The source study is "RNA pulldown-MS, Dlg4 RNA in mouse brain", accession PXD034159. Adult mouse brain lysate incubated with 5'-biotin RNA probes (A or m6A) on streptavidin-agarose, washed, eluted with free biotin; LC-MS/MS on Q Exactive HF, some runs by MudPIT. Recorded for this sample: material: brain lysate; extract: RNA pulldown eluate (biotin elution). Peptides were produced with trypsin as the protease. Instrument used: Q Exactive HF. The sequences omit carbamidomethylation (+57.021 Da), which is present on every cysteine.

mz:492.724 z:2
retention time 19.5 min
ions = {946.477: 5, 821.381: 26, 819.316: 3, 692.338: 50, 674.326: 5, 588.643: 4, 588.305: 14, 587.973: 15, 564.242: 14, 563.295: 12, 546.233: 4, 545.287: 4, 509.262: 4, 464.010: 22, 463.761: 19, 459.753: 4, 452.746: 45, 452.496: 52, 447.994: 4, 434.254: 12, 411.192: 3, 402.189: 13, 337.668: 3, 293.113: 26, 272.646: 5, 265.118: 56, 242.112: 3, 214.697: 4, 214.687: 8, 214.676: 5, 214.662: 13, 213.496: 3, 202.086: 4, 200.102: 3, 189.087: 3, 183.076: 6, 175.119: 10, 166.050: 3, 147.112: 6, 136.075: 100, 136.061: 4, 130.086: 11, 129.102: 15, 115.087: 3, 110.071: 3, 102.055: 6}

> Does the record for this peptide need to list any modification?
Modifications to report: none.

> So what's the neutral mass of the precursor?
Neutral mass = 2 × (m/z − 1.00728) = 983.433 Da.

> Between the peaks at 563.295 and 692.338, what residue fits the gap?
Here the gap is 129.043, a match for glutamate (E) with its residue mass of 129.043.

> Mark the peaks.
immonium E = 102.055, y1-H2O = 129.102, y1-NH3 = 130.086, immonium Y = 136.075, y1 = 147.112, a2 = 265.118, b2 = 293.113, y5-H2O^2+ = 337.668, y6-H2O^2+ = 402.189, y6^2+ = 411.192, y3 = 434.254, y4-H2O = 545.287, int(EEMR) = 546.233, y4 = 563.295, y5-H2O = 674.326, y5 = 692.338, y6 = 821.381

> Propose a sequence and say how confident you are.
YEEEMRK
Chance of being right: 0.99

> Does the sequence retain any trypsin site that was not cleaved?
1, on the C-terminal side of R6.

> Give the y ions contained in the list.
y1, y3, y4, y5 and y6.

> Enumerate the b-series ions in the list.
b2.

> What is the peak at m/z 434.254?
The m/z 434.254 peak is y3, meaning the last 3 residues (MRK), charge 1+.